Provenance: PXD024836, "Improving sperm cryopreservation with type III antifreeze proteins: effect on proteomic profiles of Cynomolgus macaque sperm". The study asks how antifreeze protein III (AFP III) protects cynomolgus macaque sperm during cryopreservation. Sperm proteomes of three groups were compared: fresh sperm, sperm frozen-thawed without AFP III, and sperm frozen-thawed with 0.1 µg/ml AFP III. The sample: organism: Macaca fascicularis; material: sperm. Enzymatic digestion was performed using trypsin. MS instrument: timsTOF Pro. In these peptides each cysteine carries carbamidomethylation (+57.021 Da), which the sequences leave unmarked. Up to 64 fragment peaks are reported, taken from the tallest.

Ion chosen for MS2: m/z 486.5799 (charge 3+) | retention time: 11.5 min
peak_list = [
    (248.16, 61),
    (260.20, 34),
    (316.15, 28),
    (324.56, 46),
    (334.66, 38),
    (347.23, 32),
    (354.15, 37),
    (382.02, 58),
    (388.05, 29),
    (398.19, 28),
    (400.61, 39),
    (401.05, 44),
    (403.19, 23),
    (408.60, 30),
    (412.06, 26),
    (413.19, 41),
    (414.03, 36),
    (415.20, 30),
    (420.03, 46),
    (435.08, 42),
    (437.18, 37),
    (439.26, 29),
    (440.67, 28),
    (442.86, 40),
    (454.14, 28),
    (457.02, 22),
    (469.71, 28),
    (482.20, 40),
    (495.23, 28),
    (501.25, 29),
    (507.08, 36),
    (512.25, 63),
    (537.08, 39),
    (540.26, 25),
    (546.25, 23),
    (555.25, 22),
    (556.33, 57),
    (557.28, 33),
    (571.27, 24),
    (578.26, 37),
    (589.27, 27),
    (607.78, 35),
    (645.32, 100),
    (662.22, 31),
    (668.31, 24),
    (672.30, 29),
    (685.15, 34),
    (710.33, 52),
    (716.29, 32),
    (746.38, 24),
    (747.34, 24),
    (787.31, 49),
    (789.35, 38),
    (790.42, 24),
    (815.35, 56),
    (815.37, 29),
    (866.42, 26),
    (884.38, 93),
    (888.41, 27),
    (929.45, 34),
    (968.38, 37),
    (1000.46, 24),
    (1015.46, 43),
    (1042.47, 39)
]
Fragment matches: 248.16: y2 | 347.23: y3 | 790.42: y7 | 645.32: y11 2+ | 403.19: b4 | 540.26: b5 | 668.31: b6 | 334.66: b6 2+ | 884.38: b8 | 556.33: y5-H2O
Top candidate: PAAYHQTDVQVTK (prob. 98%)
Calculated monoisotopic mass: 1456.7310 Da
Mass error: -9.0 ppm
Residues whose order the peaks leave open: P1-A2, A3-Y4, T7-D8, V9-Q10, T12-K13